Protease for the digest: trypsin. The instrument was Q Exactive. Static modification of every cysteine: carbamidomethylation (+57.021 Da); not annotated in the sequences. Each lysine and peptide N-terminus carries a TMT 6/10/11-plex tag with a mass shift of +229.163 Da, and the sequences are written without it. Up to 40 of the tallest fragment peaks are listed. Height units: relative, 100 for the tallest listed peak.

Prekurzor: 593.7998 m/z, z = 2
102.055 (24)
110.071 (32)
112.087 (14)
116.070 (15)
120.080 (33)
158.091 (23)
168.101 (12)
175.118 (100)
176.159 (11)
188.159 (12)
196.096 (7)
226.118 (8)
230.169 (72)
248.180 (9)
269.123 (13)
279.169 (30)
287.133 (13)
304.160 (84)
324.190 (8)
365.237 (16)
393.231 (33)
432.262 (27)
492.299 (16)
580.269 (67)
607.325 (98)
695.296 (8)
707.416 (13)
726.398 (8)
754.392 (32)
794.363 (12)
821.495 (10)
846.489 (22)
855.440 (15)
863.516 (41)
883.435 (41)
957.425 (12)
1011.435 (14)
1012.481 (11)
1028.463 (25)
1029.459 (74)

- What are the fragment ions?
  y1 +R	175.118
y2 +E	304.160
y4 +FE	580.269
y5 +D	695.296
y6 +V	794.363
b1 +Y	393.231
b2 +V	492.299
b3 +D	607.325
b4 +F	754.392
b5 +E	883.435
b6 +E	1012.481
y1-NH3	158.091
y2-NH3	287.133
a1	365.237
a4	726.398
a5	855.440
imm(E)	102.055
imm(R-NH3)	112.087
imm(F)	120.080
cleaved tag	230.169

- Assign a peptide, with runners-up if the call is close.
  YVDFEER, very high

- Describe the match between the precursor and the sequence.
  The calculated m/z equals 593.8007; accordingly, the error equals -1.6 ppm.

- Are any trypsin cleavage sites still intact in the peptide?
  Zero.

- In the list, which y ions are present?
  y1, y2, y4, y5 and y6.